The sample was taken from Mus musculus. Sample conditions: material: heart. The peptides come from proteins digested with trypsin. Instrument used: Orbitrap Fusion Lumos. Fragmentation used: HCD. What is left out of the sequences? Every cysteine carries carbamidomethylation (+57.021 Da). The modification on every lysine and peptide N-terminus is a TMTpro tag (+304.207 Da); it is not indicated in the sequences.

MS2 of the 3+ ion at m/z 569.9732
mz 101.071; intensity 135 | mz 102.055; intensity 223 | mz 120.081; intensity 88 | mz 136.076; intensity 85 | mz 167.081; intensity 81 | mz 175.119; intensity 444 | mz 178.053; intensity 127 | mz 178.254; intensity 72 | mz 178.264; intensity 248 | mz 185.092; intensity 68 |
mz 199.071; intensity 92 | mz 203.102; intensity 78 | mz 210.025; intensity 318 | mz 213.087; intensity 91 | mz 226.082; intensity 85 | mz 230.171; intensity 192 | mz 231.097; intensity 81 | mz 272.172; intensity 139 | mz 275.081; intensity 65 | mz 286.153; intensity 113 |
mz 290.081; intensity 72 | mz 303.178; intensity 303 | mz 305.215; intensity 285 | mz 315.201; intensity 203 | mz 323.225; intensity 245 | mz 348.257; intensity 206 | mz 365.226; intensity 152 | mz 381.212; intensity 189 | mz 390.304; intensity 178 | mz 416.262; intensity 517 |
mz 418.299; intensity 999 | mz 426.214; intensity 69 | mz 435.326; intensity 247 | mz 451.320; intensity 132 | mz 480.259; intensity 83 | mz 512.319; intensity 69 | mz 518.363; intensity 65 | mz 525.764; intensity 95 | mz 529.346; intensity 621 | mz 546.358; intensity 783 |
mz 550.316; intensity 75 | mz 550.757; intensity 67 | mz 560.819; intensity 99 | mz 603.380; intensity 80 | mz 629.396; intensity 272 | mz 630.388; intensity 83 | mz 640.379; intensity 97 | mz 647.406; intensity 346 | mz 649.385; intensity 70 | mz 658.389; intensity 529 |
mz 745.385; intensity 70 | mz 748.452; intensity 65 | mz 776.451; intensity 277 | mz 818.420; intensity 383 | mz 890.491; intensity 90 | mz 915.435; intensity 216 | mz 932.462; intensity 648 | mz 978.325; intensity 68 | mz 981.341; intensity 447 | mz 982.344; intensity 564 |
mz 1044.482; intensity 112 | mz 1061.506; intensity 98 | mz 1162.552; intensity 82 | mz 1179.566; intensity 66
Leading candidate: LQTENCELLQR (high)
Chemical formula: C65[13C]7H123N19[15N]2O24S
Calculated monoisotopic mass: 1706.8946 Da
Precursor mass error: +1.8 ppm
Explained intensity: 63%
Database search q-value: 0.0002
Stretches of unproven order: none
Identified fragments:
175.119,y1
303.178,y2
416.262,y3
529.346,y4
658.389,y5
818.420,y6
932.462,y7
1061.506,y8
1162.552,y9
418.299,b1
546.358,b2
647.406,b3
776.451,b4
890.491,b5
1179.566,b7
286.153,y2-NH3
512.319,y4-NH3
640.379,y5-H2O
915.435,y7-NH3
1044.482,y8-NH3
629.396,b3-H2O
390.304,a1
518.363,a2
748.452,a4
203.102,int. TE-CO
213.087,int. TE-H2O
231.097,int. TE
275.081,int. NC
290.081,int. CE
101.071,imm. Q
102.055,imm. E
305.215,tag ion